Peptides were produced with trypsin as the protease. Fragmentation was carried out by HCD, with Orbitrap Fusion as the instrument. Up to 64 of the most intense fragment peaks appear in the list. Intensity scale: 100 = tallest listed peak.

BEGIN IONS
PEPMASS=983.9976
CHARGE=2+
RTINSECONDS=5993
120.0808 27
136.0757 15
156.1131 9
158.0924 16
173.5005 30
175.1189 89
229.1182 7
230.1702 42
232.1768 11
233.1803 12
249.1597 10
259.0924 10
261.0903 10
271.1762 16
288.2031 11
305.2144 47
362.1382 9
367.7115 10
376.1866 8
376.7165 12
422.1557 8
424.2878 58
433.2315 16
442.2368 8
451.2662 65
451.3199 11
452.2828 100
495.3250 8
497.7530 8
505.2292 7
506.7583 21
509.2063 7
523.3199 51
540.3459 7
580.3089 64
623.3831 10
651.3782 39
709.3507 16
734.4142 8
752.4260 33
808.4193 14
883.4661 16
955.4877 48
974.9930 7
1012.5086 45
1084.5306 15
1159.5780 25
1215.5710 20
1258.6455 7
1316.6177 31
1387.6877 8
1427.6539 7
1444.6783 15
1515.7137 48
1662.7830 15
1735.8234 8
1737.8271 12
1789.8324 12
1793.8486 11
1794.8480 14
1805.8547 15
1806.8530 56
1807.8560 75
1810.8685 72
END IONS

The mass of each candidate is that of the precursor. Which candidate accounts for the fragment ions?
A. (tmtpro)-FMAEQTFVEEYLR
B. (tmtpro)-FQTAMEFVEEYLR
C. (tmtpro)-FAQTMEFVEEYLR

Best fit: C
b and y ions matched to peaks: 13 for A, 17 for B and 21 for C.

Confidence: 0.99
Identified fragments:
b1: 452.2828
y1: 175.1189
y3: 451.2662
y4: 580.3089
a1: 424.2878
b2: 523.3199
y7: 955.4877
y12: 1515.7137
intact tag: 305.2144
b6: 1012.5086
b3: 651.3782
b4: 752.4260
y10: 1316.6177
imm F: 120.0808
b7: 1159.5780
y9: 1215.5710
b5: 883.4661
y2-NH3: 271.1762
y1-NH3: 158.0924
y5: 709.3507
y8: 1084.5306
imm Y: 136.0757
y11: 1444.6783
y6: 808.4193
y2: 288.2031
internal EE: 259.0924
internal ME: 261.0903
a3: 623.3831
internal TME: 362.1382
internal EEY: 422.1557
a2: 495.3250
b4-H2O: 734.4142
internal EFV: 376.1866
b9: 1387.6877
internal VE: 229.1182
b8: 1258.6455
y11-NH3: 1427.6539
internal EFVE: 505.2292
internal TMEF: 509.2063
prec-H2O 2+: 974.9930